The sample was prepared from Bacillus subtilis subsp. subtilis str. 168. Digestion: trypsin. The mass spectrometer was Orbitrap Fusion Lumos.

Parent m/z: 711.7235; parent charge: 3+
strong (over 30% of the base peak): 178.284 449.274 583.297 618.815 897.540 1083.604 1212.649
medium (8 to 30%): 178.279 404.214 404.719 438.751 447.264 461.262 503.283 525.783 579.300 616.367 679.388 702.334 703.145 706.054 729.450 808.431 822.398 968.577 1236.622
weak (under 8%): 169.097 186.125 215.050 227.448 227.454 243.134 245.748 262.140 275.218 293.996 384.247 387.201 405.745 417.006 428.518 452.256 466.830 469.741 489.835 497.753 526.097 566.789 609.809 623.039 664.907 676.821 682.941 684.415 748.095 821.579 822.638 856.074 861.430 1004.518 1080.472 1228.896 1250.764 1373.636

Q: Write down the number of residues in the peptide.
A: Number of residues: 20.

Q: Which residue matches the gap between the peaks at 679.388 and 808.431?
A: The peaks are 129.043 apart, matching glutamate (E) with residue mass 129.043.

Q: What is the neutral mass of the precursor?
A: By the relation M = (m/z − 1.00728) × 3, M is 2132.149 Da.

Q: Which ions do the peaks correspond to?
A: 262.140 -> y2 +DK, 404.214 -> y4 +AA, 503.283 -> y5 +V, 616.367 -> y6 +I, 729.450 -> y7 +I, 897.540 -> y9 +PA, 449.274 -> y9(2+), 968.577 -> y10 +A, 1083.604 -> y11 +D, 1212.649 -> y12 +E, 679.388 -> b6, 808.431 -> b7 +E, 404.719 -> b7(2+), 461.262 -> b8(2+) +I, 525.783 -> b9(2+) +E, 583.297 -> b10(2+) +D, 1236.622 -> b11 +A, 618.815 -> b11(2+), 452.256 -> b8-H2O(2+), 609.809 -> b11-H2O(2+), 706.054 -> precursor-NH3(3+), 169.097 -> internal-AP, 243.134 -> internal-EI

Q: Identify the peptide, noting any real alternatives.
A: HKLTAQEIEDAPAIIVAADK
Certainty: 99%

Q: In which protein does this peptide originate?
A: PTS system fructose-specific EIIABC component (fruA, P71012), residues 215 to 234.